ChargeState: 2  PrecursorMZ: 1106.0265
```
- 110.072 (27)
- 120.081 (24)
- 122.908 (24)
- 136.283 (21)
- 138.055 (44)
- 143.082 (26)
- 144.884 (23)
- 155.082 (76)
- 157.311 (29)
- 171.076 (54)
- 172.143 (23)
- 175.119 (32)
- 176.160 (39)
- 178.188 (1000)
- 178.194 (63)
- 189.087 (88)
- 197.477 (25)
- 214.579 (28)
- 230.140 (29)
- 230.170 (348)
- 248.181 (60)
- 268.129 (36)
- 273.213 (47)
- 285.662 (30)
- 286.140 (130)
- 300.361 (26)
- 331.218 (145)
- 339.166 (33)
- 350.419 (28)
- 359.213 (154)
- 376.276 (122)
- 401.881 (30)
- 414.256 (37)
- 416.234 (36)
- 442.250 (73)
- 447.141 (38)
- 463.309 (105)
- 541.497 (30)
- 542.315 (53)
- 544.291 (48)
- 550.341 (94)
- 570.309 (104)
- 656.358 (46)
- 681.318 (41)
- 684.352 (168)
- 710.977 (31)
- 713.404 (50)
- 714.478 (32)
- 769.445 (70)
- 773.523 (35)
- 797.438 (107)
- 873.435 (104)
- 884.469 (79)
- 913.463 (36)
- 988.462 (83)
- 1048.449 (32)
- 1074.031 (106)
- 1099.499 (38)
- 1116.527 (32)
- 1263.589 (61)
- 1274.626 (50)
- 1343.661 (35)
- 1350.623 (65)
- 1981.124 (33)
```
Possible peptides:
* [TMT6plex]-EM[Oxidation]QNLSFQDC[Carbamidomethyl]YSSK[TMT6plex] (confidence 99%)
PTMs: a TMT 6/10/11-plex tag on the N-terminus, oxidation on M2, carbamidomethylation on C10 and a TMT 6/10/11-plex tag on K14; Chemical formula: C88[13C]8H149N21[15N]2O32S2; Calculated mass: 2210.0390 Da; Mass error: -0.2 ppm; Source protein: Enoyl-CoA hydratase, mitochondrial (ECHS1, P30084); Residues: 102-115; Precursor neutral mass: 2210.038 Da
Fragment annotation:
```
- 110.072 (27) unknown
- 120.081 (24) immonium F
- 122.908 (24) unknown
- 136.283 (21) unknown
- 138.055 (44) unknown
- 143.082 (26) unknown
- 144.884 (23) unknown
- 155.082 (76) unknown
- 157.311 (29) unknown
- 171.076 (54) unknown
- 172.143 (23) unknown
- 175.119 (32) unknown
- 176.160 (39) unknown
- 178.188 (1000) unknown
- 178.194 (63) unknown
- 189.087 (88) unknown
- 197.477 (25) unknown
- 214.579 (28) unknown
- 230.140 (29) unknown
- 230.170 (348) whole tag
- 248.181 (60) unknown
- 268.129 (36) unknown
- 273.213 (47) unknown
- 285.662 (30) unknown
- 286.140 (130) unknown
- 300.361 (26) unknown
- 331.218 (145) a1
- 339.166 (33) unknown
- 350.419 (28) unknown
- 359.213 (154) b1
- 376.276 (122) y1
- 401.881 (30) unknown
- 414.256 (37) unknown
- 416.234 (36) unknown
- 442.250 (73) b2-CH4SO
- 447.141 (38) unknown
- 463.309 (105) y2
- 541.497 (30) unknown
- 542.315 (53) unknown
- 544.291 (48) unknown
- 550.341 (94) y3
- 570.309 (104) b3-CH4SO
- 656.358 (46) unknown
- 681.318 (41) unknown
- 684.352 (168) b4-CH4SO
- 710.977 (31) unknown
- 713.404 (50) y4
- 714.478 (32) unknown
- 769.445 (70) unknown
- 773.523 (35) unknown
- 797.438 (107) b5-CH4SO
- 873.435 (104) y5
- 884.469 (79) b6-CH4SO
- 913.463 (36) unknown
- 988.462 (83) y6
- 1048.449 (32) unknown
- 1074.031 (106) precursor-CH4SO 2+
- 1099.499 (38) y7-NH3
- 1116.527 (32) y7
- 1263.589 (61) y8
- 1274.626 (50) b9-CH4SO
- 1343.661 (35) unknown
- 1350.623 (65) y9
- 1981.124 (33) unknown
```

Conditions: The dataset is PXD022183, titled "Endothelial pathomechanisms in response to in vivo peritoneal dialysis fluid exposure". Species of origin: Homo sapiens. The study examines how exposure to conventional glucose-based peritoneal dialysis fluid changes the proteome of peritoneal vascular endothelium. Omental arterioles were micro-dissected from biopsies of children on peritoneal dialysis and of age-matched controls with normal renal function, then compared by TMT multiplexed proteomics; a parallel in vitro endothelial cell model tested dialysis fluid with and without alanyl-glutamine. The digest was prepared with trypsin. Recorded with HCD fragmentation (instrument: Q Exactive).